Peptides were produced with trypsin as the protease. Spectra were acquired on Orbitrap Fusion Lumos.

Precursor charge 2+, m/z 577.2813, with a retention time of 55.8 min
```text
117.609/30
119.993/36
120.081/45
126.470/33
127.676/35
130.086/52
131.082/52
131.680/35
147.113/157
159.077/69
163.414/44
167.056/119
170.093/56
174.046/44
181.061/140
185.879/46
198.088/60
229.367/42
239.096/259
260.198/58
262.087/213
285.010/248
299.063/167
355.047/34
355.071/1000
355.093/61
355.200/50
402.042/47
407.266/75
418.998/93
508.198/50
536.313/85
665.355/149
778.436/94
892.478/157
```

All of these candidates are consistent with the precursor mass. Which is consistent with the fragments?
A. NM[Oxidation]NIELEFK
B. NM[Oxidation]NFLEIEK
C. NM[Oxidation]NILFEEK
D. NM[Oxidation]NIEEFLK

Answer: D, NM[Oxidation]NIEEFLK. How many b and y ions does each candidate match? 6 for A, 4 for B, 5 for C and 8 for D.

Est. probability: 99%
Matched peaks: 262.087 is b2, 147.113 is y1, 892.478 is y7, 665.355 is y5, 778.436 is y6, 536.313 is y4, 407.266 is y3, 198.088 is b2-CH4SO, 260.198 is y2, 130.086 is y1-NH3, 120.081 is F immonium